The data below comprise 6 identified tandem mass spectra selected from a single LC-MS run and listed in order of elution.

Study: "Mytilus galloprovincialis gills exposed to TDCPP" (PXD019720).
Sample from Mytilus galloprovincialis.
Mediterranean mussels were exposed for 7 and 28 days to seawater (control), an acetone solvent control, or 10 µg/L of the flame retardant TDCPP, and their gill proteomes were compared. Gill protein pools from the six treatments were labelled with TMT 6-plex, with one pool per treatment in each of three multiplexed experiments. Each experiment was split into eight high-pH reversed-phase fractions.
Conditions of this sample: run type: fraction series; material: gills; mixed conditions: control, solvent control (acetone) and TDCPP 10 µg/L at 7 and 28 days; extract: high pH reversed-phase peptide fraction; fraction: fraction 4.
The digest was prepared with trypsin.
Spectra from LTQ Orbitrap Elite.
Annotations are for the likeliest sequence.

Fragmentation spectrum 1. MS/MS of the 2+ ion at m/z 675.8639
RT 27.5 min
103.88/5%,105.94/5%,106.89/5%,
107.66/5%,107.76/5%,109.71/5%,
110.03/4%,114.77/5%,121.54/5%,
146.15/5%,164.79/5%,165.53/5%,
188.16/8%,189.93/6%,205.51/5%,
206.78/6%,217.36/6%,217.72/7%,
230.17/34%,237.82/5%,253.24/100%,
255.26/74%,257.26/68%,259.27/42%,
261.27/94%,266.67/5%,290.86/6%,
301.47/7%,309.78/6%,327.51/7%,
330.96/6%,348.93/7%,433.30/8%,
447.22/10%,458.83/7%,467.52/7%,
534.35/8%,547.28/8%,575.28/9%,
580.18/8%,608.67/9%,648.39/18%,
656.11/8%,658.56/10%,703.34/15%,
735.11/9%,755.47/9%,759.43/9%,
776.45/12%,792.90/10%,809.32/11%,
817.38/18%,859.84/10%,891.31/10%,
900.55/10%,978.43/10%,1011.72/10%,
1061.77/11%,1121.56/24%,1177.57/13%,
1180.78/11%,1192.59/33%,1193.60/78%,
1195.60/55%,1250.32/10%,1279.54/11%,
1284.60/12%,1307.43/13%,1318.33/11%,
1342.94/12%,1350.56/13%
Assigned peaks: y2 +GK(+229.16) = 433.30, y3 +T = 534.35, y4 +N = 648.39, y5 +Q = 776.45, b2 +(+229.16)-GC(+57.02) = 447.22, b3 +Q = 575.28, b4 +Q = 703.34, b5 +N = 817.38, y5-NH3 = 759.43, a3 = 547.28, tag ion = 230.17
Proposed peptide: (+229.16)-GC(+57.02)QQNTGK(+229.16)
P(correct): 90%
Modified residues: a TMT 6/10/11-plex tag on the N-terminus, carbamidomethylation on C2 and a TMT 6/10/11-plex tag on K8
Molecular formula: C49[13C]8H97N15[15N]2O18S
Calculated monoisotopic mass: 1349.7127 Da
Precursor error: +0.4 ppm
Order taken from the database: G1-C2, G7-K8

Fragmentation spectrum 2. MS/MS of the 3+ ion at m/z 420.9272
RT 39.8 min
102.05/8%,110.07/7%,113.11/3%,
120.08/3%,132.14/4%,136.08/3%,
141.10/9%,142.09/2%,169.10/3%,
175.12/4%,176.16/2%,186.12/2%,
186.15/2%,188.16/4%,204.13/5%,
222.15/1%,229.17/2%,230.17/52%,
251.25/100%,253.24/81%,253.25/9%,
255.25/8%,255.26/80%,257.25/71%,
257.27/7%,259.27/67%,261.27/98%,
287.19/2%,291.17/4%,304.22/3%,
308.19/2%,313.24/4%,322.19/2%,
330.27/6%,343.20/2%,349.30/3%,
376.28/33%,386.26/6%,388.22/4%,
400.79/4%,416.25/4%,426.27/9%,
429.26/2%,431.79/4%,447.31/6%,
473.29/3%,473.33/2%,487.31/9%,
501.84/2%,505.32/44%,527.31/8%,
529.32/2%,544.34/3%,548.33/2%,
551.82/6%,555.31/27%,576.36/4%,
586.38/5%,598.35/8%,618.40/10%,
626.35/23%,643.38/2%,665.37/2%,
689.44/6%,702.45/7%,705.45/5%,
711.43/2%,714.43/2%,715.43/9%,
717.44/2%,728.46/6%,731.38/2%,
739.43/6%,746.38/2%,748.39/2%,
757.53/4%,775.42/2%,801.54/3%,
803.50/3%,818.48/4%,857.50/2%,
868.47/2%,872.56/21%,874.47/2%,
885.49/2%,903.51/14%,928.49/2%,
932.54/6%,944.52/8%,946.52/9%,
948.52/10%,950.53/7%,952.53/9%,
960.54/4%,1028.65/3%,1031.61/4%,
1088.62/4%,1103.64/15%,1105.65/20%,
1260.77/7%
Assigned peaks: y1 +K(+229.16) = 376.28, y2 +E = 505.32, y3 +I = 618.40, y4 +A = 689.44, y5 +E = 818.48, b1 +(+229.16)-G = 287.19, b2^2+ +R = 222.15, b4^2+ +EA = 322.19, b6 +IE = 885.49, y2-H2O = 487.31, b2-NH3 = 426.27, b3-NH3 = 555.31, b4-NH3 = 626.35, b5-NH3 = 739.43, b6-NH3 = 868.47, a3 = 544.34, a6 = 857.50, precursor = 1260.77, imm(E) = 102.05, tag ion = 230.17
Proposed peptide: (+229.16)-GREAIEK(+229.16)
P(correct): 98%
Modified residues: a TMT 6/10/11-plex tag on the N-terminus and a TMT 6/10/11-plex tag on K7
Molecular formula: C49[13C]8H99N13[15N]2O16
Calculated monoisotopic mass: 1259.7603 Da
Precursor error: -0.4 ppm
Order taken from the database: none

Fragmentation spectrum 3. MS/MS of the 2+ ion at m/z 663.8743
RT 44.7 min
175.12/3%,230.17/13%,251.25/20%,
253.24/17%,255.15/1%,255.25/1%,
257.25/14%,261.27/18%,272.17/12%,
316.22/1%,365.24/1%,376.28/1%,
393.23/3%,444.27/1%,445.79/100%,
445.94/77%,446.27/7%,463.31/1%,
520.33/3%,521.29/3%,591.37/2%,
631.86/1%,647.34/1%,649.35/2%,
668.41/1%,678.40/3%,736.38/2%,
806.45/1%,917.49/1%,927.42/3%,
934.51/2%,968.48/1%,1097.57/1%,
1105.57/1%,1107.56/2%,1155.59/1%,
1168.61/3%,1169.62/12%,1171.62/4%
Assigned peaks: y1 +K(+229.16) = 376.28, y2 +S = 463.31, y3 +G = 520.33, y4 +A = 591.37, y5 +S = 678.40, y6 +Q = 806.45, y7 +Q = 934.51, b1 +(+229.16)-Y = 393.23, b2 +Q = 521.29, b3 +Q = 649.35, b4 +S = 736.38, y7-NH3 = 917.49, a1 = 365.24, tag ion = 230.17
Proposed peptide: (+229.16)-YQQSAGSK(+229.16)
P(correct): 90%
Modified residues: a TMT 6/10/11-plex tag on the N-terminus and a TMT 6/10/11-plex tag on K8
Molecular formula: C52[13C]8H97N13[15N]2O18
Calculated monoisotopic mass: 1325.7345 Da
Precursor error: -0.3 ppm
Order taken from the database: none

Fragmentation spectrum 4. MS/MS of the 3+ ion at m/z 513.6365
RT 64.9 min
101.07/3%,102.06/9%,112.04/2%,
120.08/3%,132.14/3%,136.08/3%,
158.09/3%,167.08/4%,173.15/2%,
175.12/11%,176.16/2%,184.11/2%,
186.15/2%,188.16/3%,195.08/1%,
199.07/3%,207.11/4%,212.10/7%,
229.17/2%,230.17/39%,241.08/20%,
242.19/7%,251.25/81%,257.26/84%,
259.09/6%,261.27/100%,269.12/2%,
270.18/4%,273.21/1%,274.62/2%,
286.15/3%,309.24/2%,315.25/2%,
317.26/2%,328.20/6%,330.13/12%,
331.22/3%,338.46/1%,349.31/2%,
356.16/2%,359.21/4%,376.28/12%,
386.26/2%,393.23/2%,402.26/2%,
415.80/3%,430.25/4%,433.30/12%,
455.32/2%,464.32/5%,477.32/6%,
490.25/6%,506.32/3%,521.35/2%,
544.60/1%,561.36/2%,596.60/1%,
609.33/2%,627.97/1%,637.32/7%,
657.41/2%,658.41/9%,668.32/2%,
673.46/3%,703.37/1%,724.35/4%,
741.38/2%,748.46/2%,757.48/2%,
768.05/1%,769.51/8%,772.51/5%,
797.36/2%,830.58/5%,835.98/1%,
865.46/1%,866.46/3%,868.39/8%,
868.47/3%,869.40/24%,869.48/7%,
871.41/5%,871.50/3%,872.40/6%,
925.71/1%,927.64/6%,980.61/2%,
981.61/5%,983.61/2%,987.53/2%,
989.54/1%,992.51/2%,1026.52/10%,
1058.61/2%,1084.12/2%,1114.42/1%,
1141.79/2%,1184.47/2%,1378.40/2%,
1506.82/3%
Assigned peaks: y1 +K(+229.16) = 376.28, y3 +PK(+229.16) = 830.58, y3^2+ = 415.80, y4 +P = 927.64, y4^2+ = 464.32, y5^2+ +N = 521.35, b2 +(+42.01)-SE = 259.09, b3 +A = 330.13, y6-NH3^2+ = 561.36, b2-H2O = 241.08, a1 = 102.06, tag ion = 230.17
Proposed peptide: (+42.01)-SEAAPNPPK(+229.16)K(+229.16)
P(correct): 90%
Modified residues: acetylation on the N-terminus, a TMT 6/10/11-plex tag on K9 and a TMT 6/10/11-plex tag on K10
Molecular formula: C63[13C]8H117N15[15N]2O20
Calculated monoisotopic mass: 1537.8870 Da
Precursor error: +0.4 ppm
Order taken from the database: S1-E2, A4-P5, P8-K9

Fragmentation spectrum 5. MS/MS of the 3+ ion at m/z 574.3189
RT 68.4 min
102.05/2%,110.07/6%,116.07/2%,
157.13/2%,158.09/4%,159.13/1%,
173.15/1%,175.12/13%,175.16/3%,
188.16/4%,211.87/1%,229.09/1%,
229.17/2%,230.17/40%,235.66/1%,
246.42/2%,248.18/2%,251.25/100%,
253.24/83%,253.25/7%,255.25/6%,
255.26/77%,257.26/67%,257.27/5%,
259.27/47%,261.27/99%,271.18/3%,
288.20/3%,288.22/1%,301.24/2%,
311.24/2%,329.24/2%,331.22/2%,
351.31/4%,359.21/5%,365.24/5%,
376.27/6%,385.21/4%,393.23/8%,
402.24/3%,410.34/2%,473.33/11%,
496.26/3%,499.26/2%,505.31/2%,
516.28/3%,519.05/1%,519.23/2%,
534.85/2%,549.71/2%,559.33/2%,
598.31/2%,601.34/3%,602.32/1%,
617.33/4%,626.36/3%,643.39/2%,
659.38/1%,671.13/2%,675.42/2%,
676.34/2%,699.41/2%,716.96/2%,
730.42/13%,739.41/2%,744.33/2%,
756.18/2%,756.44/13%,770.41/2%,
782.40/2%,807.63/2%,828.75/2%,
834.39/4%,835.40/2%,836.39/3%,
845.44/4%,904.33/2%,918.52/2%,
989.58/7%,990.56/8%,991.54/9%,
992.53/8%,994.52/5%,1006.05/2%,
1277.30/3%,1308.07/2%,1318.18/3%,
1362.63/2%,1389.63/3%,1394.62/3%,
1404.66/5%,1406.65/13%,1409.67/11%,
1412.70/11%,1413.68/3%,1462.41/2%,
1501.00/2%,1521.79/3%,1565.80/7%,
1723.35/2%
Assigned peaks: y1 +R = 175.12, y2 +I = 288.20, y3 +N = 402.24, y4 +N = 516.28, y5 +T = 617.33, y6 +L = 730.42, y7 +D = 845.44, b1 +(+229.16)-E = 359.21, b2 +C(+57.02) = 519.23, b4 +K(+229.16)D = 991.54, b4^2+ = 496.26, y1-NH3 = 158.09, y2-NH3 = 271.18, y3-NH3 = 385.21, y4-NH3 = 499.26, a1 = 331.22, imm(E) = 102.05, tag ion = 230.17
Proposed peptide: (+229.16)-EC(+57.02)K(+229.16)DLTNNIR
P(correct): 90%
Modified residues: a TMT 6/10/11-plex tag on the N-terminus, carbamidomethylation on C2 and a TMT 6/10/11-plex tag on K3
Molecular formula: C66[13C]8H127N19[15N]2O23S
Calculated monoisotopic mass: 1719.9343 Da
Precursor error: +0.3 ppm
Order taken from the database: none

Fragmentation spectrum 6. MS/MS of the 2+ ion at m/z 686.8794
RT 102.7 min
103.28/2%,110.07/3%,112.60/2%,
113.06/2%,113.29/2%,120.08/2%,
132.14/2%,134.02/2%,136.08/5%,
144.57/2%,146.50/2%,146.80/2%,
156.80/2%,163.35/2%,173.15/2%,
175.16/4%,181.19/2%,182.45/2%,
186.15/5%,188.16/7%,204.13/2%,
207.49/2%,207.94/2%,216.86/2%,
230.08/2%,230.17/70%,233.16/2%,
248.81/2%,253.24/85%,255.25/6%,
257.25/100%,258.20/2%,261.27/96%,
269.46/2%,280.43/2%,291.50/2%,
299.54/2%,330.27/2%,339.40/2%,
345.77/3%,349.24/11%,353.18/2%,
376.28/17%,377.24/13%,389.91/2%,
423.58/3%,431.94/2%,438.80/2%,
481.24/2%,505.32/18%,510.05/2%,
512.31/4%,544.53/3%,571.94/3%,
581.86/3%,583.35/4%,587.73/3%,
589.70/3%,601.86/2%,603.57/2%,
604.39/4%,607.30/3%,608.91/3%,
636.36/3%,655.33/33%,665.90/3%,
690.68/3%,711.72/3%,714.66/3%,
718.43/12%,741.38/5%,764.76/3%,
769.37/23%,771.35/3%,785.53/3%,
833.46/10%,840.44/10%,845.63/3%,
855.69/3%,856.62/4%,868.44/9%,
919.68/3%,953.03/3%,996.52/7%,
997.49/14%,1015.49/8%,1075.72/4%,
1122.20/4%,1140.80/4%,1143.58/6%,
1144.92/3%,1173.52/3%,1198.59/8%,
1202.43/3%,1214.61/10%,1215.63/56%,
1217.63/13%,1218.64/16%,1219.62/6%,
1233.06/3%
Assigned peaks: y1 +K(+229.16) = 376.28, y2 +E = 505.32, y3 +V = 604.39, y4 +N = 718.43, y5 +D = 833.46, y6 +Y = 996.52, b1 +(+229.16)-F = 377.24, b3 +YD = 655.33, b4 +N = 769.37, b5 +V = 868.44, b6 +E = 997.49, a1 = 349.24, a2 = 512.31, a4 = 741.38, a5 = 840.44, imm(F) = 120.08, imm(Y) = 136.08, tag ion = 230.17
Proposed peptide: (+229.16)-FYDNVEK(+229.16)
P(correct): 99%
Modified residues: a TMT 6/10/11-plex tag on the N-terminus and a TMT 6/10/11-plex tag on K7
Molecular formula: C58[13C]8H99N11[15N]2O18
Calculated monoisotopic mass: 1371.7440 Da
Precursor error: +0.2 ppm
Order taken from the database: none